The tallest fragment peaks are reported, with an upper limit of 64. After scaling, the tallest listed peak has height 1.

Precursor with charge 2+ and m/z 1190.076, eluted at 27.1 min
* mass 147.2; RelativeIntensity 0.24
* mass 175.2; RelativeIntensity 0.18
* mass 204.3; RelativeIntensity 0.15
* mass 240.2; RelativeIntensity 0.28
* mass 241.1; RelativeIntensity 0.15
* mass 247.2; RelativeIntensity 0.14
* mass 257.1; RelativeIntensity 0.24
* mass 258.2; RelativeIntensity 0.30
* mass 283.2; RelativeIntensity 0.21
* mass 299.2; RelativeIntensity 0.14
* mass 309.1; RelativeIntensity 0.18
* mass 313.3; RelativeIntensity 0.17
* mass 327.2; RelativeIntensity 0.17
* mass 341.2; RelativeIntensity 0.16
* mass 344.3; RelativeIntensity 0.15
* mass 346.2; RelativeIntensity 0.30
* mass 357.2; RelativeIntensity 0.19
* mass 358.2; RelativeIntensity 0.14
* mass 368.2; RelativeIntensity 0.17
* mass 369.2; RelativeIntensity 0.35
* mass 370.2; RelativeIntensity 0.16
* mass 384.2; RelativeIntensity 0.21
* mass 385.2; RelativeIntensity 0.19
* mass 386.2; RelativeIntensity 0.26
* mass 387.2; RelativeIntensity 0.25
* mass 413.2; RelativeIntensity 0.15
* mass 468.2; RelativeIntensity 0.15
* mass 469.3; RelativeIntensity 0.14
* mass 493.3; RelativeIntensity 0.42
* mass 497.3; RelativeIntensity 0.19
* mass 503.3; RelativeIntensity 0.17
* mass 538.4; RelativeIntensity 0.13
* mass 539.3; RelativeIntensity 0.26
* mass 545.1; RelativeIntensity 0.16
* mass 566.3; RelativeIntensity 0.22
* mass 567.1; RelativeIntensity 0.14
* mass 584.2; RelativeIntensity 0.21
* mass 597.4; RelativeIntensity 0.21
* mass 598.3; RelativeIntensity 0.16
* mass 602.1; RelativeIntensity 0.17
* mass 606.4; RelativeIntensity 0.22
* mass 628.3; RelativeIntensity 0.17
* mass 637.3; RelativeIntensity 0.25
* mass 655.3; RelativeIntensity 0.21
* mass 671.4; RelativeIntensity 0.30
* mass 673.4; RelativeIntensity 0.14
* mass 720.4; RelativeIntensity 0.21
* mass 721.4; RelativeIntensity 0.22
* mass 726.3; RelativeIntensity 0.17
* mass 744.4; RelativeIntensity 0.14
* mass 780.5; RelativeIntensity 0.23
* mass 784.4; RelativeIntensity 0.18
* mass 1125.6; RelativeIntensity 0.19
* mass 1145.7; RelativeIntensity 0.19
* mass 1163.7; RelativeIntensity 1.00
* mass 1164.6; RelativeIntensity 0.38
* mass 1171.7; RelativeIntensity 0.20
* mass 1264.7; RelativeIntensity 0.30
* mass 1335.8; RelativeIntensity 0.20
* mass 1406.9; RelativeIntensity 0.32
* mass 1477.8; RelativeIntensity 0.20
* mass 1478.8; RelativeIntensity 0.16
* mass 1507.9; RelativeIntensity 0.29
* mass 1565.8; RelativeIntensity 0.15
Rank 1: EEQQSAAQTAATPASSTNIFGAAK (confident, 99%)
PTMs: none
Monoisotopic mass: 2378.1350 Da
Cleavages seen: 14 of 23
Residues the ladder does not order: E2-Q3, Q4-A6, P13-T17, G21-A23
Interpreted peaks:
- y12, 1163.7
- y5, 493.3
- y12 isotope, 1164.6
- b3-H2O, 369.2
- y15, 1406.9
- y13, 1264.7
- y4, 346.2
- y16, 1507.9
- b3, 387.2
- y1, 147.2
- y6, 606.4
- b5-H2O, 584.2
- b6-H2O, 655.3
- y7, 720.4
- y14, 1335.8
- b4-H2O, 497.3
- y12-H2O, 1145.7
- y23++, 1125.6
- b7-H2O, 726.3
- b6, 673.4
- b7, 744.4

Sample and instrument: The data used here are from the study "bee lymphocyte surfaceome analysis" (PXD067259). The sample analysed here came from Apis mellifera. Sample conditions: material: hemocytes; extract: cell-surface tryptic shaving peptides. Protease: trypsin. The mass spectrometer used was Orbitrap Exploris 240, with HCD as the fragmentation method. Low-resolution MS/MS; allow 0.5 m/z on fragment masses.